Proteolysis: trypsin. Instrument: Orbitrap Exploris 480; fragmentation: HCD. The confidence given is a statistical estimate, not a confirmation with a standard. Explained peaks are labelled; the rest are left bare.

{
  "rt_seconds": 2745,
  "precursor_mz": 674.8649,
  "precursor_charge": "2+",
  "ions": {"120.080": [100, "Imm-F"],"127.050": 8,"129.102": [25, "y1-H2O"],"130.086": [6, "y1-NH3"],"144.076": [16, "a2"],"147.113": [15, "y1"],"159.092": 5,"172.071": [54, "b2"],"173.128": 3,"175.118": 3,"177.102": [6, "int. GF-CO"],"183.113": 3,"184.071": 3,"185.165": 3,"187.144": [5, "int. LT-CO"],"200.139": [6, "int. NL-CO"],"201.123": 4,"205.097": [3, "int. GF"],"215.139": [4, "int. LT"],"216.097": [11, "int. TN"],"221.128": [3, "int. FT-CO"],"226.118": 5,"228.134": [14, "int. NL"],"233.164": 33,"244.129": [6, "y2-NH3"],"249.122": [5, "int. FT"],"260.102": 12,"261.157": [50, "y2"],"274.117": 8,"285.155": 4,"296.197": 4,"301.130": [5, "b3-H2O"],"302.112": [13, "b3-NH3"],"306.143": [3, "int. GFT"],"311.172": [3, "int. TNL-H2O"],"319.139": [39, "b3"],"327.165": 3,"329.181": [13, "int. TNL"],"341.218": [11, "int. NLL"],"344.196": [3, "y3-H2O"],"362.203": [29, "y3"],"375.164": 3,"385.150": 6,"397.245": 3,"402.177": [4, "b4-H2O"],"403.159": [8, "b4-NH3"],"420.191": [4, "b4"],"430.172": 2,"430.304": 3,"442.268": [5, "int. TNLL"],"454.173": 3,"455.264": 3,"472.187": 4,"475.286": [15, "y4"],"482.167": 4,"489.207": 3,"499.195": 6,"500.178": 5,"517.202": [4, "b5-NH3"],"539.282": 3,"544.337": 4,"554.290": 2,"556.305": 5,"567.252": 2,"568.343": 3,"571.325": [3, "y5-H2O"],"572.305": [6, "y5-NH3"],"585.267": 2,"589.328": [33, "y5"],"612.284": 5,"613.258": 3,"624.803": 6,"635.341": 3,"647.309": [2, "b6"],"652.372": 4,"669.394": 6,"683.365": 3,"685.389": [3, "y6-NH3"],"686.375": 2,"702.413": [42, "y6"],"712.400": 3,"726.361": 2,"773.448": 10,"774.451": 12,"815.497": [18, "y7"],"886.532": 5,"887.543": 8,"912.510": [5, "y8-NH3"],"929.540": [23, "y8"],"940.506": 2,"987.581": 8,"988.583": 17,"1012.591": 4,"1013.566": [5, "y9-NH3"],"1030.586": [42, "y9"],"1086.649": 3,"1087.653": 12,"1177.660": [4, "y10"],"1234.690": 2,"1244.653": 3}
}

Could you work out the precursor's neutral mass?
Mass (neutral) 1347.715 Da, computed as (m/z − 1.00728) × 2.

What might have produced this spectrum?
{"NGFTNLLNLTNK": 0.99}

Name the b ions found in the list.
b2, b3, b4 and b6.

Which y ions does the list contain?
y1, y2, y3, y4, y5, y6, y7, y8, y9 and y10.

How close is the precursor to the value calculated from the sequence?
Calculation gives m/z 674.8646, hence an error of +0.4 ppm.